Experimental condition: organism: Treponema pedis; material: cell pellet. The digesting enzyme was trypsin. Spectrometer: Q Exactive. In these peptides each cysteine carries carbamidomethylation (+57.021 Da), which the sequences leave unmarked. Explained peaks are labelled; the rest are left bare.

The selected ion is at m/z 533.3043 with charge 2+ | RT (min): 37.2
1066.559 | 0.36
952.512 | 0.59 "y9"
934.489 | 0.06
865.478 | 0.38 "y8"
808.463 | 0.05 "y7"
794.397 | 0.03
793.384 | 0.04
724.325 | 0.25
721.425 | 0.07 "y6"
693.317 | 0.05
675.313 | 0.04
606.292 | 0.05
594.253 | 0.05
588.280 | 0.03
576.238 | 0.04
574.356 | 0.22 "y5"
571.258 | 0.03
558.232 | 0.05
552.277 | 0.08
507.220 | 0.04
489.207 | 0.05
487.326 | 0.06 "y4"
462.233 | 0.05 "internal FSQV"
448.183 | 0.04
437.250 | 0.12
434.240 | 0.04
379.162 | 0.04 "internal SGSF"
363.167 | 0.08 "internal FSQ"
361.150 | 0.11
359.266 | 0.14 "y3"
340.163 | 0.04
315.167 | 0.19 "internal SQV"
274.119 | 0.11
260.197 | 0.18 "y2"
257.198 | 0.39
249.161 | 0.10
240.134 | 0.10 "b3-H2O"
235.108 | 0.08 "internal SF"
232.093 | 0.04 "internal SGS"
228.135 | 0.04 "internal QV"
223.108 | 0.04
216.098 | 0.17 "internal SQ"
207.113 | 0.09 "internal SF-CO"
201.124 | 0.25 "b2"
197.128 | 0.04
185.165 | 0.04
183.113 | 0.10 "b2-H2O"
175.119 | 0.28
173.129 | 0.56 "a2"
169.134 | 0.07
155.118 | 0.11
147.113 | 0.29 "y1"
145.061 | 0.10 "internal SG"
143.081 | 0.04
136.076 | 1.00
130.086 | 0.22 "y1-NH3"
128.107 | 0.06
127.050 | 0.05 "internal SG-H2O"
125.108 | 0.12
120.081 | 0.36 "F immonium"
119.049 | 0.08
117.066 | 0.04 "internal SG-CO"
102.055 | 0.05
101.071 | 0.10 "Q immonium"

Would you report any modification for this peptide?
Negative.

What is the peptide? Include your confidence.
* LSGSFSQVIK [0.99]

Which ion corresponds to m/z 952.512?
For m/z 952.512, the assignment is y9: the last 9 residues (SGSFSQVIK), charge 1+.